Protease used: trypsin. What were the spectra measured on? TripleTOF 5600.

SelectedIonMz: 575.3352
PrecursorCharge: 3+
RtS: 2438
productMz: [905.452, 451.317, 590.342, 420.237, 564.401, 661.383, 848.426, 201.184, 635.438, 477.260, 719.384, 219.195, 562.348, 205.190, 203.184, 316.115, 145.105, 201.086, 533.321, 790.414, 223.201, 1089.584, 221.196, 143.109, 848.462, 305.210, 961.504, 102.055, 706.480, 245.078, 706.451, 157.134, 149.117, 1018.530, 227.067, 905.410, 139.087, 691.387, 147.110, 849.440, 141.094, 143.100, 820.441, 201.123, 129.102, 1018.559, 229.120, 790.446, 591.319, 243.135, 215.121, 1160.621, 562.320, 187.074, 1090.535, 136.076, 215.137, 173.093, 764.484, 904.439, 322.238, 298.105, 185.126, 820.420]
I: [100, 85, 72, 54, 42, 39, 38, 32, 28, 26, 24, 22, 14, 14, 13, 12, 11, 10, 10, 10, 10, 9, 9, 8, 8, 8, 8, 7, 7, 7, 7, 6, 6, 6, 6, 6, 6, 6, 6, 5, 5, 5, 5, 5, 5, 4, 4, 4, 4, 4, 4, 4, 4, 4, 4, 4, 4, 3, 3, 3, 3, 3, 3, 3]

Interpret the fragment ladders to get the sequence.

The precursor ion (m/z 575.3352, charge 3+) has a neutral mass of 1722.984 Da.

y series read C-terminus first; origin at water plus a proton (19.018):
y1 451.317: +432.299 = K(+304.21)
y2 564.401: +113.084 = L/I
y3 635.438: +71.037 = A
y4 706.480: +71.042 = A
From the final y ion to the whole peptide (MH+): 1017.51 = a gap of unknown composition

The b series goes from the N-terminus, and its starting value is a proton (1.007):
b1 420.237: +419.230 = D with the terminal +304.21
b2 477.260: +57.023 = G
b3 590.342: +113.082 = L/I
b4 661.383: +71.041 = A
b5 790.414: +129.031 = E
b6 905.452: +115.038 = D
b7 1018.530: +113.078 = L/I
b8 1089.584: +71.054 = A
b9 1160.621: +71.037 = A
Step from the final b ion to the whole peptide (MH+ - H2O): 545.36 = a gap of unknown composition

Answer: the peptide is (itraq8)-DGLAEDLAALK(itraq8), with calculated mass 1722.998 Da. These steps cannot tell L from I.

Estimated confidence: 99%
Peaks accounted for:
imm E 102.06
int LA-CO 157.13
int AE-CO 173.09
int LA 185.13
int AE 201.09
int DL-CO 201.12
int ED-H2O 227.07
int DL 229.12
int ED 245.08
int AED-H2O 298.11
cleaved tag 305.21
int AED 316.12
b1 420.24
y1 451.32
b2 477.26
a3 562.35
y2 564.40
b3 590.34
y3 635.44
b4 661.38
y4 706.48
b5 790.41
b6 905.45
b7 1018.53
b8 1089.58
b9 1160.62